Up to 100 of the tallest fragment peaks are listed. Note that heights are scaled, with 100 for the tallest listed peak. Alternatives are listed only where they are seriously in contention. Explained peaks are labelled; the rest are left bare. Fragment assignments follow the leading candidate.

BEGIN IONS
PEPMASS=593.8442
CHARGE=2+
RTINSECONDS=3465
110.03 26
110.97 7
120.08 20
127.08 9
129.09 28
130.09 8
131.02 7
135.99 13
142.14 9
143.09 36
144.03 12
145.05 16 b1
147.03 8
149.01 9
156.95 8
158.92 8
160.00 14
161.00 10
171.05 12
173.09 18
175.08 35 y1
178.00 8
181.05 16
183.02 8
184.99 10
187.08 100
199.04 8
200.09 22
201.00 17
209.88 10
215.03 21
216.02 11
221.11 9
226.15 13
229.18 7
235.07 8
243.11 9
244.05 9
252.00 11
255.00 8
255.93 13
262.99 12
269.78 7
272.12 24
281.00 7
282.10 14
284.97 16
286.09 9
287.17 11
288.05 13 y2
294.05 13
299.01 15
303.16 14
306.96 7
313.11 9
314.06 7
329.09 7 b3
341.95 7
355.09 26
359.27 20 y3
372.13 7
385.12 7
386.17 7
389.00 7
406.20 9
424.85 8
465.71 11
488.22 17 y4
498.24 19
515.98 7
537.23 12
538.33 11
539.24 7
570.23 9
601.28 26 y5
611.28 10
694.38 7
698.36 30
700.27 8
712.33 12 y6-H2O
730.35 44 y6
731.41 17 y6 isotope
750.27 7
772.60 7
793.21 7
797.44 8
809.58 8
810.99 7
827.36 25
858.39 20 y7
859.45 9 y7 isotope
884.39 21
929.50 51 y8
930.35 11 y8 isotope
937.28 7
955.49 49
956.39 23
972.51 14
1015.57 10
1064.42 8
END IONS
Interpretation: (+43.01)-TLAKELEALR
Confidence: strong
Modified residues: carbamylation on the N-terminus
Chemical formula: C51H91N15O17
Theoretical neutral mass: 1185.6717 Da
Neutral mass: 1185.674 Da

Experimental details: Enzymatic digestion was performed using trypsin. Fragmentation was done with HCD. Expect fragment mass errors of up to 0.5 m/z.